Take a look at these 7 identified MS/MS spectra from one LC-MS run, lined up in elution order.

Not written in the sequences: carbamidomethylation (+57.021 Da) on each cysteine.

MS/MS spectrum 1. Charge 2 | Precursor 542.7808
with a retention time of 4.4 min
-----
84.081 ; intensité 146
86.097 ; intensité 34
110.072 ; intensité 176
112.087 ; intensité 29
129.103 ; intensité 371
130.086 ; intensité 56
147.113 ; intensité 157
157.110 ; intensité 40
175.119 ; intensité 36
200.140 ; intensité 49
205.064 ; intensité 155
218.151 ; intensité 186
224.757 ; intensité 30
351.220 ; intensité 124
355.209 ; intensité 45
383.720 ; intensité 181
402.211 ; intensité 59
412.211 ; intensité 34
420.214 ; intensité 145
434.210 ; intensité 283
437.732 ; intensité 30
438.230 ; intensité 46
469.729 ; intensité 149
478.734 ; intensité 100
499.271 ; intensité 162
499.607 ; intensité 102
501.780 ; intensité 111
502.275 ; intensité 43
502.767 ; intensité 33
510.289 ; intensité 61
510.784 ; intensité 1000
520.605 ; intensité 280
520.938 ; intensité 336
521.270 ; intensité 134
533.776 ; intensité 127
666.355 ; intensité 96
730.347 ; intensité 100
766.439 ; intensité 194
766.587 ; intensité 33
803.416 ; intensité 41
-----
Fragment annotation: y1 +K = 147.11, y2 +A = 218.15, y3 +H = 355.21, b6 = 730.35, b7++ +H = 434.21, b8++ +A = 469.73, y1-H2O = 129.10, y1-NH3 = 130.09, y2-H2O = 200.14, b6-CH4SO = 666.36, b7-CH4SO = 803.42, precursor-CH4SO++ = 510.78, precursor-H2O++ = 533.78, imm. K-NH3 = 84.08, imm. L/I = 86.10, imm. H = 110.07, imm. R-NH3 = 112.09
Candidate sequences:
1. RPSM[Oxidation]IEHAK | high, 90%
PTMs: oxidation on M4; Chemical formula: C45H77N15O14S; Species: Nasonia vitripennis

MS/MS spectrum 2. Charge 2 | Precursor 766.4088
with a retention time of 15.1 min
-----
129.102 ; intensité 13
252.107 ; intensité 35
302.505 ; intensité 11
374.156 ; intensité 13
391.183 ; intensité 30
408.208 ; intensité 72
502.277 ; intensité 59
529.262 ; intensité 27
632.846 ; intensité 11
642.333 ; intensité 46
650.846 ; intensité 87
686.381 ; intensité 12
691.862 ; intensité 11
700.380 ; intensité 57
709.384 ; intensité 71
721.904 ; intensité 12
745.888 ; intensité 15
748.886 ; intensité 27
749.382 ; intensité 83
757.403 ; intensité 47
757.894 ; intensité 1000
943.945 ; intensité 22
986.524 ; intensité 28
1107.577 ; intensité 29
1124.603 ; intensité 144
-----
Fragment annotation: y5 = 529.26, y11 = 1124.60, y13++ +HR = 709.38, b2 +NH = 252.11, b3 +R = 408.21, b9++ = 502.28, b12++ +PAE = 650.85, b13++ +V = 700.38, y11-NH3 = 1107.58, b3-NH3 = 391.18, b9-NH3 = 986.52, b12-NH3++ = 642.33, b13-NH3++ = 691.86, precursor-H2O++ = 757.40, precursor-NH3++ = 757.89
Candidate sequences:
1. NHRPVVGSRPAEVN | high, 90%
PTMs: none; Chemical formula: C64H106N24O20; Species: Nasonia vitripennis

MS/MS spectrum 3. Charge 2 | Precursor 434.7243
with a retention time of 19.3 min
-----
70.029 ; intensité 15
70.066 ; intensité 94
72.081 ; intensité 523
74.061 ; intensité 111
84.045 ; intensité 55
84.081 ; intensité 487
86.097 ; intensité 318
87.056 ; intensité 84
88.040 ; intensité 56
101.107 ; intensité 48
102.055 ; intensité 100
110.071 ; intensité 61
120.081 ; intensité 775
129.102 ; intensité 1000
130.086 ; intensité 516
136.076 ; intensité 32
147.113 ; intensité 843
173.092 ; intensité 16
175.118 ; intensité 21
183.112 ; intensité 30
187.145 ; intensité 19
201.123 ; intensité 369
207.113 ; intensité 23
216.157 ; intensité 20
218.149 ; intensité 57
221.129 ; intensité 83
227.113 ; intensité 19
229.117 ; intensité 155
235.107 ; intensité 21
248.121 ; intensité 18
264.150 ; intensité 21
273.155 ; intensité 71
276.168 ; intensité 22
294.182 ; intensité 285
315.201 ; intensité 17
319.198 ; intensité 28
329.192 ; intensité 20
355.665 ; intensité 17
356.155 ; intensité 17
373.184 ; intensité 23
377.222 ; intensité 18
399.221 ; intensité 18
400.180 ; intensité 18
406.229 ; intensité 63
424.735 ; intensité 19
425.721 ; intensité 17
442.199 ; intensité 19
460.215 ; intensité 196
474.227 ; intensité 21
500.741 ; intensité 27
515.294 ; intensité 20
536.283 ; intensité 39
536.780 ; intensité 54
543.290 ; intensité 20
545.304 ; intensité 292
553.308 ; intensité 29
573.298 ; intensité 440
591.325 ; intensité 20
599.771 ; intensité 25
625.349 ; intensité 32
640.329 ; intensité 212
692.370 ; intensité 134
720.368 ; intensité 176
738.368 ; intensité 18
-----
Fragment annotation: y1 +K = 147.11, y2 +A = 218.15, y3 +T = 319.20, y4 +S = 406.23, y6 +SF = 640.33, b2 +VE = 229.12, y1-H2O = 129.10, y1-NH3 = 130.09, a2 = 201.12, precursor-H2O++ = 425.72, TA internal = 173.09, SF-CO internal = 207.11, SF internal = 235.11, imm. V = 72.08, imm. T = 74.06, imm. E-H2O = 84.05, imm. K-NH3 = 84.08, imm. K = 101.11, imm. E = 102.06, imm. F = 120.08
Candidate sequences:
1. VESFSTAK | very high, 99%
PTMs: none; Chemical formula: C38H61N9O14; Species: Nasonia vitripennis

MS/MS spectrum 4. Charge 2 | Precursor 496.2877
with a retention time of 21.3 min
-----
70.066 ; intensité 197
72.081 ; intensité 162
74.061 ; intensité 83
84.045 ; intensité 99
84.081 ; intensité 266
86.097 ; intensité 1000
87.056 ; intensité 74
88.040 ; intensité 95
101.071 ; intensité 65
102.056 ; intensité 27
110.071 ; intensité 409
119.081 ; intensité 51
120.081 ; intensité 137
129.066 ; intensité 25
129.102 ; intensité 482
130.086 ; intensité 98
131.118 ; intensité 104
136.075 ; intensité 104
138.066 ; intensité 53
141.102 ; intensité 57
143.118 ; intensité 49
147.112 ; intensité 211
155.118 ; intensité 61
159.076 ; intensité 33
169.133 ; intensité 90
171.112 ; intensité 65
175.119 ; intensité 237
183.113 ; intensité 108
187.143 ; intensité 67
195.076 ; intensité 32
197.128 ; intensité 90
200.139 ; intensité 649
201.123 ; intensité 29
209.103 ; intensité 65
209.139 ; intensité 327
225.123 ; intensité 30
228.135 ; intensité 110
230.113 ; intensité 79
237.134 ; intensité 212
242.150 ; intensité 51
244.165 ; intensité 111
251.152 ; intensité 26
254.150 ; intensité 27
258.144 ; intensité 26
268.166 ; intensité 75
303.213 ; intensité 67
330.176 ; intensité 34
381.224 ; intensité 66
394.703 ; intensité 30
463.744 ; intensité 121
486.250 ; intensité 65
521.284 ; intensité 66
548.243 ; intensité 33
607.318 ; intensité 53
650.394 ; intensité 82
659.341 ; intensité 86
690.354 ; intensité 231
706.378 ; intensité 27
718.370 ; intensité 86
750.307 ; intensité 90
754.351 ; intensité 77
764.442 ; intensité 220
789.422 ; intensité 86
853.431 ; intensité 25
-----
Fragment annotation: y1 +K = 147.11, y2 +P = 244.17, y3 +H = 381.22, y6 +GIV = 650.39, y7 +N = 764.44, b2 +NI = 228.14, y1-H2O = 129.10, y1-NH3 = 130.09, a1 = 87.06, a2 = 200.14, GI-CO internal = 143.12, GI internal = 171.11, VH-CO internal = 209.14, VH internal = 237.13, imm. P = 70.07, imm. V = 72.08, imm. K-NH3 = 84.08, imm. L/I = 86.10, imm. H = 110.07
Candidate sequences:
1. NINGIVHPK | very high, 98%
PTMs: none; Chemical formula: C44H74N14O12; Species: Nasonia vitripennis

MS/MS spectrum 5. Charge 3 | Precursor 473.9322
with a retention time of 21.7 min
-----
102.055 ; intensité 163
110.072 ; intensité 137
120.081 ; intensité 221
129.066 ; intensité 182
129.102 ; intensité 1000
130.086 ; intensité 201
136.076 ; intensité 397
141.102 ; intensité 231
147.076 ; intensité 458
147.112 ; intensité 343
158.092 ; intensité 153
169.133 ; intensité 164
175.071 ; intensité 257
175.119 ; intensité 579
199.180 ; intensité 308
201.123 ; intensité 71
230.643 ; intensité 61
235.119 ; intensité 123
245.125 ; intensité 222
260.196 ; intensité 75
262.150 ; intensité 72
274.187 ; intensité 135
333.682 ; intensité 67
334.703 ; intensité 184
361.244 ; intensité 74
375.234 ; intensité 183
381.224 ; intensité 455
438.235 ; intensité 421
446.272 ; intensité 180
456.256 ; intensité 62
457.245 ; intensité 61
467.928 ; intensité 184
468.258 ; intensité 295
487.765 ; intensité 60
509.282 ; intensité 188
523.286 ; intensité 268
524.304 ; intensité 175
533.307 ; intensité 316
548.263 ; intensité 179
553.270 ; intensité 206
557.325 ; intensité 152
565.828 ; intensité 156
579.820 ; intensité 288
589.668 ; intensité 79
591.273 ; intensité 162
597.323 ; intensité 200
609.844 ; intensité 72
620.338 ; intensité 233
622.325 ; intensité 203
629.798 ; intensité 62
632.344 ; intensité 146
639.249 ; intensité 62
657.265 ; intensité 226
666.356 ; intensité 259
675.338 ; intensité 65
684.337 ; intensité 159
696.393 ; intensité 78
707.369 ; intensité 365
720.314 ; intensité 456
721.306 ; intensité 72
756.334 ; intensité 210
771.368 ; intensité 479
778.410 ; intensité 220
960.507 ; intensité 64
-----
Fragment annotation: y1 +R = 175.12, y2 +S = 262.15, y3 +I = 375.23, y4 +A = 446.27, y5 +S = 533.31, y6 +S = 620.34, y7 +S = 707.37, y10 +PGV = 960.51, b3++ +FRR = 230.64, b4 +P = 557.33, b9++ = 487.77, b10++ +A = 523.29, b11++ +I = 579.82, y1-NH3 = 158.09, y2-NH3 = 245.13, b5-NH3 = 597.32, b6-NH3 = 696.39, precursor-H2O+++ = 467.93, precursor-NH3+++ = 468.26, imm. F = 120.08
Candidate sequences:
1. FRRPGVSSSAISR | very high, 99%
PTMs: none; Chemical formula: C60H102N22O18

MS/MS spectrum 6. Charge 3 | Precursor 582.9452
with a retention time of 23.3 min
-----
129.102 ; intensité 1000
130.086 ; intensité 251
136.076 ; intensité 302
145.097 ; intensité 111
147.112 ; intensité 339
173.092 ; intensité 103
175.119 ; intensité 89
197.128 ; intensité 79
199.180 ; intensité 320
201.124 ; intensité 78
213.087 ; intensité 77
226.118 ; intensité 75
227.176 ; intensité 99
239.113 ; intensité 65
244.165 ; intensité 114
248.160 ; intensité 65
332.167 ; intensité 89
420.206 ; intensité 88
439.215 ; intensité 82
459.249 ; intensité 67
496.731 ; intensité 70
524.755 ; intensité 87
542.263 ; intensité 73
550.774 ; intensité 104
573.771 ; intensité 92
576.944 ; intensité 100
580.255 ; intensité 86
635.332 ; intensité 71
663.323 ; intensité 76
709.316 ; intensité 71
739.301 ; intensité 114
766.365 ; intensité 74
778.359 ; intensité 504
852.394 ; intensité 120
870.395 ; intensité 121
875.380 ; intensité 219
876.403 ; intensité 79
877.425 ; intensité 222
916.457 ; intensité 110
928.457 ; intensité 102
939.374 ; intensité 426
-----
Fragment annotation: y1 +K = 147.11, y4 +DAS = 420.21, y6 +DK = 663.32, y6++ = 332.17, y7 +D = 778.36, y8 +V = 877.43, y8++ = 439.22, b7 = 870.40, y1-H2O = 129.10, y1-NH3 = 130.09, b2-CH4SO = 213.09, b6-H2O = 739.30, b7-H2O = 852.39, precursor-H2O+++ = 576.94
Candidate sequences:
1. EM[Oxidation]THELLVDDKDASK | high, 90%
PTMs: oxidation on M2; Chemical formula: C72H119N19O29S

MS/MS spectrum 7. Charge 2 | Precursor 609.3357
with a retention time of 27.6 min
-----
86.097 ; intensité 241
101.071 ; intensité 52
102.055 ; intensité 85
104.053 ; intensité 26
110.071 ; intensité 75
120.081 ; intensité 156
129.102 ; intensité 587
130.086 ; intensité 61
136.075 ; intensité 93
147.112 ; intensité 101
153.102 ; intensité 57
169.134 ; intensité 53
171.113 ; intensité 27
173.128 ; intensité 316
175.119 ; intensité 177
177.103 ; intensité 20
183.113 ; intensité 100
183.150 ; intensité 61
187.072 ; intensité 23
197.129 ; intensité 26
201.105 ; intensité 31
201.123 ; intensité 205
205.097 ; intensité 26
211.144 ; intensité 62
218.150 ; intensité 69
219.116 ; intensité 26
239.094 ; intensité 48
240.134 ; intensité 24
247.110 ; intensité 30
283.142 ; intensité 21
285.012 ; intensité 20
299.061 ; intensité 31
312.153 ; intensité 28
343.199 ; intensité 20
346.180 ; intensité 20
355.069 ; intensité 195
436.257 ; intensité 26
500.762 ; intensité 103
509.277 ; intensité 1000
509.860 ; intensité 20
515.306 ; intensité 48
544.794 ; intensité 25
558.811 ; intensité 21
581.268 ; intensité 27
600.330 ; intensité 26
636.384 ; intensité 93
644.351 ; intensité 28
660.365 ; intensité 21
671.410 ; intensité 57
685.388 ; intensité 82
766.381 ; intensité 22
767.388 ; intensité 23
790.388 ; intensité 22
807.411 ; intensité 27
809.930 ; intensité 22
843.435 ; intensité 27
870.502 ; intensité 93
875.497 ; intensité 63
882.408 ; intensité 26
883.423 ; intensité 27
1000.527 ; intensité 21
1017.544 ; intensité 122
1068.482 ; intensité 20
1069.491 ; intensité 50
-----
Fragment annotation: y1 +R = 175.12, y4 +SPR = 515.31, y5 +E = 644.35, y6 +Y = 807.41, y8 +PL = 1017.54, y8++ = 509.28, y9++ +V = 558.81, b2 +TV = 201.12, y8-NH3 = 1000.53, y8-NH3++ = 500.76, b2-H2O = 183.11, a2 = 173.13, precursor-H2O++ = 600.33, VP-CO internal = 169.13, PL-CO internal = 183.15, VP internal = 197.13, PL internal = 211.14, imm. L/I = 86.10, imm. E = 102.06, imm. Y = 136.08
Candidate sequences:
1. TVPLYESPRR | very high, 99%
PTMs: none; Chemical formula: C54H88N16O16; Species: Nasonia vitripennis

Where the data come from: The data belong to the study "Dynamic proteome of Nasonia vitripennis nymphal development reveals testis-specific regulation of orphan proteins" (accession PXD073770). The sample analysed here came from Nasonia vitripennis. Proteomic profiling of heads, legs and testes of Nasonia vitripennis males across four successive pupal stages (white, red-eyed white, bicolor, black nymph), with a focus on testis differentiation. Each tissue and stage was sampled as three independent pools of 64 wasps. Digest: trypsin. Note that the instrument was Q Exactive HF.